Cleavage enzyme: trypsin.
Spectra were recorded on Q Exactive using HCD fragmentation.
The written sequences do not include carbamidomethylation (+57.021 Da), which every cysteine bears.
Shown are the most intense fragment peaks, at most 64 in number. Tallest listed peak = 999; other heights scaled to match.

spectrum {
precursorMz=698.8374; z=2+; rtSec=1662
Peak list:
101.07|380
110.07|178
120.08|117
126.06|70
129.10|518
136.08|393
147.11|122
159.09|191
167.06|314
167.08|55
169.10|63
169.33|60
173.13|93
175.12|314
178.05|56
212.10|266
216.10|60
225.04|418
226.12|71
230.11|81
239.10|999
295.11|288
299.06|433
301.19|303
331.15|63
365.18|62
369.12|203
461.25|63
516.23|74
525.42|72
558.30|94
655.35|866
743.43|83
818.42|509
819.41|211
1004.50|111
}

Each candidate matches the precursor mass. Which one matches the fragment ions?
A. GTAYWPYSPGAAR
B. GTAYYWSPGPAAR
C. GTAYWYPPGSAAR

The answer is GTAYWYPPGSAAR, option C.

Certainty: 99%
What each peak is:
- y1, 175.12
- y5, 461.25
- y6, 558.30
- y7, 655.35
- y8, 818.42
- y9, 1004.50
- b3, 230.11
- b3-H2O, 212.10
- int(GSA), 216.10
- imm. Y, 136.08
- imm. W, 159.09